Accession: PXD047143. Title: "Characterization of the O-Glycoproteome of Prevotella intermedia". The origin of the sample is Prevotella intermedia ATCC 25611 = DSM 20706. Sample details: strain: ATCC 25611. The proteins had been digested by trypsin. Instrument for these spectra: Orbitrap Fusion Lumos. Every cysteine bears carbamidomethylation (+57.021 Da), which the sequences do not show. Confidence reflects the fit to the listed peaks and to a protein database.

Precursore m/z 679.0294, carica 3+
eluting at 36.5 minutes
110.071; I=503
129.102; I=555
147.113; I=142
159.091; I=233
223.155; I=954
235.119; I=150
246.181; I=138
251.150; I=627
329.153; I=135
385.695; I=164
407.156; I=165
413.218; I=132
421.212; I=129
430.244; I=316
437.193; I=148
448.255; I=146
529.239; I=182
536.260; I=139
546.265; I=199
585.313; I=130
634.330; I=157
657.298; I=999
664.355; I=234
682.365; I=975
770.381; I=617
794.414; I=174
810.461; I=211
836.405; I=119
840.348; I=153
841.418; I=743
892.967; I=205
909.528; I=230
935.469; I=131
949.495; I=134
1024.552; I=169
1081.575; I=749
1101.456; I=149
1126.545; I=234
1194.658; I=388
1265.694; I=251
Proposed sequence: HIYDQLALGDVKPHW[Oxidation]VK
How sure: 90%
Also possible: none
Calculated monoisotopic mass: 2034.0687 Da
Precursor error: -1.1 ppm
Backbone bonds with an ion: 14 of 16
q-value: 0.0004
Precursor neutral mass: 2034.066 Da
Order not fixed by the main ion series: H1-I2, Y3-D4
Identified fragments: b_5 = 657.298 | y_5 = 682.365 | a_2 = 223.155 | y_9 = 1081.575 | b_7 = 841.418 | b_2 = 251.150 | b_6 = 770.381 | y_1-H2O = 129.102 | imm. H = 110.071 | y_10 = 1194.658 | y_3-H2O = 430.244 | y_11 = 1265.694 | b_10 = 1126.545 | imm. W = 159.091 | y_7 = 909.528 | y_6 = 810.461 | y_15++ = 892.967 | b_4 = 529.239 | b_14++ = 794.414 | y_8 = 1024.552 | internal-YDQ = 407.156 | b_6++ = 385.695 | internal-PH = 235.119 | internal-PHW[Oxidation] = 437.193 | y_3 = 448.255 | y_1 = 147.113 | internal-PHW[Oxidation]V = 536.260 | y_2 = 246.181 | b_5++ = 329.153 | y_4 = 585.313 | b_7++ = 421.212